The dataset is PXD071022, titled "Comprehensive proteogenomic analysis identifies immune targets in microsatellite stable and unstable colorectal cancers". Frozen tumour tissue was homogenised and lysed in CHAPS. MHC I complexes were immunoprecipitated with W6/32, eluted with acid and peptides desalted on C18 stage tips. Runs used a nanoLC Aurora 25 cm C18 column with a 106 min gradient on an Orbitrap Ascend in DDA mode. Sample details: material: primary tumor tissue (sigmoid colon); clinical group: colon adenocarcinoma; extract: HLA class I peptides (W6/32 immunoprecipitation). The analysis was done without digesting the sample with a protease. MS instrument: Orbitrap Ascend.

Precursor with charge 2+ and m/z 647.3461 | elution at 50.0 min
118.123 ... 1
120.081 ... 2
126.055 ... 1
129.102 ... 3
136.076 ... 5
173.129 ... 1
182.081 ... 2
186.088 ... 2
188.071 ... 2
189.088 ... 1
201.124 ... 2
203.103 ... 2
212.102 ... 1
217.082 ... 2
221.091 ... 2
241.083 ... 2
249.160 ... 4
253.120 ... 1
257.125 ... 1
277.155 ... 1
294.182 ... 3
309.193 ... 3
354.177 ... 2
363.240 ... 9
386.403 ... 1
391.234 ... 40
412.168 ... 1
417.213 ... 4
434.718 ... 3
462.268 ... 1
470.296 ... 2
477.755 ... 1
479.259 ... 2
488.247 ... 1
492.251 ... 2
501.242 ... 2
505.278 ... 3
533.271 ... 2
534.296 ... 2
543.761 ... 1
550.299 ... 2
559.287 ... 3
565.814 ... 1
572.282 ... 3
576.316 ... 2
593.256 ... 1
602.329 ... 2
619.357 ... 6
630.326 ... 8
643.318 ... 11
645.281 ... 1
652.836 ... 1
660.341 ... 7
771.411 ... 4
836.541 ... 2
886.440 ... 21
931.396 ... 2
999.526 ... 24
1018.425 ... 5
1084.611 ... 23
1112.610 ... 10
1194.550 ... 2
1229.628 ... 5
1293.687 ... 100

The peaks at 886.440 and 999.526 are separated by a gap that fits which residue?
The observed gap, 113.086, agrees with the residue mass of leucine or isoleucine (L/I), 113.084.

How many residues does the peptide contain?
11 residues.

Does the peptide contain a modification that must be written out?
None.

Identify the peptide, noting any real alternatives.
1. RESQAAKDLLY - 99%

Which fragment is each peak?
* 136.076 = Imm-Y
* 182.081 = y1
* 277.155 = y2-H2O
* 434.718 = b8-H2O²⁺
* 470.296 = internal KDLL
* 501.242 = b4
* 572.282 = b5
* 643.318 = b6
* 771.411 = b7
* 886.440 = b8
* 999.526 = b9
* 1084.611 = a10
* 1112.610 = b10
* 1293.687 = precursor

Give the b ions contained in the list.
b4, b5, b6, b7, b8, b9 and b10.